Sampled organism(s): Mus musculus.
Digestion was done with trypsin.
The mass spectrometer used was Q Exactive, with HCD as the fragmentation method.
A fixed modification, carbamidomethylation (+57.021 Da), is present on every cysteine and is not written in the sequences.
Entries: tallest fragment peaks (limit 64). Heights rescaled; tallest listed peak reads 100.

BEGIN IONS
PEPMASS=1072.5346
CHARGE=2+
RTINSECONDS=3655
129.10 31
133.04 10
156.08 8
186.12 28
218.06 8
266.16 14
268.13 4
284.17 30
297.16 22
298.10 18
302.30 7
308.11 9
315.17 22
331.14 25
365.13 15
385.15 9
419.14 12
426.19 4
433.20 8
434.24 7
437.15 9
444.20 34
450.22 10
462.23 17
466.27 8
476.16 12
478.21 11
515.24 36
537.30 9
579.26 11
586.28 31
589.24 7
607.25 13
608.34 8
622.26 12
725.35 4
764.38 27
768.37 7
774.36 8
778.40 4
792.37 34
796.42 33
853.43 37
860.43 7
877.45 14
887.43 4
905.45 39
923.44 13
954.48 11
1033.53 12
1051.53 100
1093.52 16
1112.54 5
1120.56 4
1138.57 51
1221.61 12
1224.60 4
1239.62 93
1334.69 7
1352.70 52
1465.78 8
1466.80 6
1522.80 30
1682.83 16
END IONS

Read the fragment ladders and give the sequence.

The neutral mass is 2143.055 Da for the 2+ precursor at m/z 1072.5346.

Here is the y series, read from the C-terminus and starting from water plus a proton (19.018):
y2 284.17: +265.15 = tentatively H + K, order unknown
y3 444.20: +160.03 = C(+57.02)
y4 515.24: +71.04 = A
y5 586.28: +71.04 = A
y7 796.42: +210.14 = tentatively L/I + P, order unknown
y8 853.43: +57.01 = G
y9 954.48: +101.05 = T
y10 1051.53: +97.05 = P
y11 1138.57: +87.04 = S
y12 1239.62: +101.05 = T
y13 1352.70: +113.08 = L/I
y14 1465.78: +113.08 = L/I
y15 1522.80: +57.02 = G
y16 1682.83: +160.03 = C(+57.02)
Subtract the last y ion from the whole peptide (MH+): 461.23 = an unread stretch

The b series is read from the N-terminus and starts from a proton (1.007):
b2 186.12: +185.11 = tentatively G + K, order unknown
b3 315.17: +129.05 = E
b4 462.23: +147.06 = F
b5 622.26: +160.03 = C(+57.02)
b7 792.37: +170.11 = tentatively A + V, or G + L/I, order unknown
b8 905.45: +113.08 = L/I
b10 1093.52: +188.07 = tentatively G + M, or S + T, order unknown

So far the sequence reads [gap 185.11]EFCGLLTSPTG[gap 210.14]AAC[gap 265.15], with masses in place of the unread parts. Each L may be isoleucine.

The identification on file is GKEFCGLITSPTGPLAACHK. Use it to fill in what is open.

- GK: calculated 185.116, observed 185.11
- PL: calculated 210.137, observed 210.14
- HK: calculated 265.154, observed 265.15
The peptide's calculated mass is 2143.055 Da.

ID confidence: very high
Marked peaks: 284.17 y(2) | 444.20 y(3) | 515.24 y(4) | 586.28 y(5) | 796.42 y(7) | 853.43 y(8) | 954.48 y(9) | 1051.53 y(10) | 1138.57 y(11) | 1239.62 y(12) | 1352.70 y(13) | 1465.78 y(14) | 1522.80 y(15) | 1682.83 y(16) | 186.12 b(2) | 315.17 b(3) | 462.23 b(4) | 622.26 b(5) | 792.37 b(7) | 905.45 b(8) | 1093.52 b(10) | 129.10 y(1)-H2O | 266.16 y(2)-H2O | 426.19 y(3)-H2O | 1033.53 y(10)-H2O | 1120.56 y(11)-H2O | 1221.61 y(12)-H2O | 1334.69 y(13)-H2O | 297.16 b(3)-H2O | 774.36 b(7)-H2O | 764.38 a(7) | 218.06 CG internal | 298.10 CH internal | 308.11 FC internal | 331.14 CGL internal | 365.13 FCG internal | 419.14 EFC-H2O internal | 437.15 EFC internal | 466.27 PTGPL internal | 478.21 FCGL internal | 537.30 PTGPLA internal | 133.04 immonium C(cam)